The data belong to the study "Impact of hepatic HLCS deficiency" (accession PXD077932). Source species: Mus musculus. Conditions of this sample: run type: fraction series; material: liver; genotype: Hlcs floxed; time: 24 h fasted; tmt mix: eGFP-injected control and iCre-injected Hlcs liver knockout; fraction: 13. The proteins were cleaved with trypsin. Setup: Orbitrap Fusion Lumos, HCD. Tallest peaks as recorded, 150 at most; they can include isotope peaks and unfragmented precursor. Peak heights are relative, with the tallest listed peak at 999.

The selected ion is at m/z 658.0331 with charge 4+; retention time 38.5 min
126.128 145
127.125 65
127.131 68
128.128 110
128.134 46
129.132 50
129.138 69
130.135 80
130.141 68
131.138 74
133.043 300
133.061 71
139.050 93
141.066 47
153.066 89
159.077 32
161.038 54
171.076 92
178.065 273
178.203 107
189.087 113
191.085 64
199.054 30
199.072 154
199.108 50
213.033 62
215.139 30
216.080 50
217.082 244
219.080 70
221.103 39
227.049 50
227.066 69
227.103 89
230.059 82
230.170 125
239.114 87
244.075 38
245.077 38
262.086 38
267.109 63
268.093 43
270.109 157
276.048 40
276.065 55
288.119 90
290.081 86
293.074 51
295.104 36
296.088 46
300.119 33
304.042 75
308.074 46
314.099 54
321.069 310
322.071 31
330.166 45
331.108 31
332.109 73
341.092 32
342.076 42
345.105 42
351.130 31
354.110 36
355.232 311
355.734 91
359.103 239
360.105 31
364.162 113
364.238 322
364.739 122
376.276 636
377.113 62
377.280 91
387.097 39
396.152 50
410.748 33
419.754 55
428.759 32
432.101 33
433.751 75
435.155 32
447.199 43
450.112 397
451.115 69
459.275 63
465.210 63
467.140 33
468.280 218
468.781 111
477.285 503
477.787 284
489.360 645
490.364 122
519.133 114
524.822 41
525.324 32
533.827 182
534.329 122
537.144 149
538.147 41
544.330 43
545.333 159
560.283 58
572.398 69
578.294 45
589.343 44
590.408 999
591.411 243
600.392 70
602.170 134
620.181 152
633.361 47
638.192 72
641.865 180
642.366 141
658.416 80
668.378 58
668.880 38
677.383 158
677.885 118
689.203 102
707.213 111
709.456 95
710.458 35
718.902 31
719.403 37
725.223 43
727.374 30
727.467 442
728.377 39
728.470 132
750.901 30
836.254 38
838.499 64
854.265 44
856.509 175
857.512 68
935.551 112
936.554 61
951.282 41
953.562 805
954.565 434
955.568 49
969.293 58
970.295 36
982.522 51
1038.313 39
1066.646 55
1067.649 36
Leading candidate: C(cam)C(cam)ESTSEDC(cam)M(ox)ASELPEHTIK(tmt), 0.99
Formula: C101[13C]4H170N27[15N]O42S4; Backbone bonds with an ion: 17 of 19; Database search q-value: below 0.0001; Protein's organism: Mus musculus; Measured neutral mass: 2628.103 Da; Residues whose order the peaks leave open: S12-E13
Annotation: tag reporter at 126.13, tag reporter at 127.13, tag reporter at 127.13, tag reporter at 128.13, tag reporter at 128.13, tag reporter at 129.13, tag reporter at 129.14, tag reporter at 130.14, tag reporter at 130.14, tag reporter at 131.14, a1 at 133.04, AS-H2O internal at 141.07, AS internal at 159.08, ST-H2O internal at 171.08, ST internal at 189.09, M(ox)A-CO internal at 191.09, ES-H2O internal at 199.07, PE-CO internal at 199.11, TI internal at 215.14, ES internal at 217.08, M(ox)A internal at 219.08, HT-H2O internal at 221.10, ED-H2O internal at 227.07, PE internal at 227.10, tag ion at 230.17, HT internal at 239.11, ED internal at 245.08, C(cam)E-CO internal at 262.09, EH internal at 267.11, ASE-H2O internal at 270.11, DC(cam) internal at 276.07, ASE internal at 288.12, C(cam)E internal at 290.08, a2 at 293.07, C(cam)M(ox) internal at 308.07, SED-H2O internal at 314.10, b2 at 321.07, b2 13C at 322.07, SEL internal at 330.17, SED internal at 332.11, y4-H2O++ at 355.23, y4-H2O++ 13C at 355.73, C(cam)ES-H2O internal at 359.10, C(cam)ES-H2O internal 13C at 360.11, PEH internal at 364.16, y4++ at 364.24, y4++ 13C at 364.74, y1 at 376.28, C(cam)ES internal at 377.11, y1 13C at 377.28, y5-H2O++ at 419.75, y5++ at 428.76, b3-H2O at 432.10, M(ox)ASE internal at 435.16, b3 at 450.11, b3 13C at 451.12, PEHT internal at 465.21, y6-H2O++ at 468.28, y6-H2O++ 13C at 468.78, y6++ at 477.29, y6++ 13C at 477.79, y2 at 489.36, y2 13C at 490.36, b4-H2O at 519.13, y7-H2O++ at 524.82, y7-H2O++ 13C at 525.32, y7++ at 533.83, y7++ 13C at 534.33, b4 at 537.14, b4 13C at 538.15, y3-H2O at 572.40, PEHTI internal at 578.29, y8-H2O++ at 589.34, y3 at 590.41, y3 13C at 591.41, b5-H2O at 620.18, b5 at 638.19, y9++ at 641.87, y9++ 13C at 642.37, y10-H2O++ at 668.38, y10-H2O++ 13C at 668.88, y10++ at 677.38, y10++ 13C at 677.89, b6-H2O at 707.21, y4-H2O at 709.46, y4-H2O 13C at 710.46, y11-CH4SO++ at 718.90, y11-CH4SO++ 13C at 719.40, b6 at 725.22, y4 at 727.47, y4 13C at 728.47, y11++ at 750.90, b7-H2O at 836.25, y5-H2O at 838.50, b7 at 854.27, y5 at 856.51, y5 13C at 857.51, y6-H2O at 935.55, y6-H2O 13C at 936.55, b8-H2O at 951.28, y6 at 953.56, y6 13C at 954.57, y6 13C2 at 955.57, b8 at 969.29, b8 13C at 970.30, y7 at 1066.65, y7 13C at 1067.65